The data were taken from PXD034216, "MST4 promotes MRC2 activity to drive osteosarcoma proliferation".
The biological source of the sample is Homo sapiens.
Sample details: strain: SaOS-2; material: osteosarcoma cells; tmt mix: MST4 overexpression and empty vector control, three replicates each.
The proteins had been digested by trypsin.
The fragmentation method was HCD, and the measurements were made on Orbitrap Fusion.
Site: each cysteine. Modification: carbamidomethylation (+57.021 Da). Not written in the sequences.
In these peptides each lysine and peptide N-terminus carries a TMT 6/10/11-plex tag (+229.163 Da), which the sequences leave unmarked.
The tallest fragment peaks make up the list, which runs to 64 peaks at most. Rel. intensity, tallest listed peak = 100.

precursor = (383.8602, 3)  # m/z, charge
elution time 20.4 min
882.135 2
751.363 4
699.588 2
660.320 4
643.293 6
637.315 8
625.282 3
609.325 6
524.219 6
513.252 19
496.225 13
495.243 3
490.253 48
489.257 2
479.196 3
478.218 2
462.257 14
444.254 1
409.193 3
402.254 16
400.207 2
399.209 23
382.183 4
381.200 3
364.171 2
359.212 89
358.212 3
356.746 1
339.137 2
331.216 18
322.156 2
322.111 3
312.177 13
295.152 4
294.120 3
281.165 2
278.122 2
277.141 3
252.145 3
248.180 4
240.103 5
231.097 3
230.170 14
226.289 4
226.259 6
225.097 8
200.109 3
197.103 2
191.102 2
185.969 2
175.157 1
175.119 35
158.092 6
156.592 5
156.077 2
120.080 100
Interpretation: EMFNSHR
Confidence: very strong
Chemical formula: C46[13C]4H77N14[15N]O14S
Calculated mass: 1148.5600 Da
Precursor error: -1.0 ppm
Share of listed intensity explained: 83%
Cleavages seen: 6 of 6
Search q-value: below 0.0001
Organism: Homo sapiens
Precursor neutral mass: 1148.559 Da
Residues whose order the peaks leave open: none
Fragment assignments: y1 = 175.119 | y2 = 312.177 | y2++ = 156.592 | y3 = 399.209 | y3++ = 200.109 | y4 = 513.252 | y5 = 660.320 | b1 = 359.212 | b2 = 490.253 | b3 = 637.315 | b4 = 751.363 | y1-NH3 = 158.092 | y2-NH3 = 295.152 | y3-H2O = 381.200 | y3-NH3 = 382.183 | y3-H2O++ = 191.102 | y4-H2O = 495.243 | y4-NH3 = 496.225 | y5-NH3 = 643.293 | a1 = 331.216 | a2 = 462.257 | a3 = 609.325 | SH-CO internal = 197.103 | SH internal = 225.097 | imm F = 120.080 | tag ion = 230.170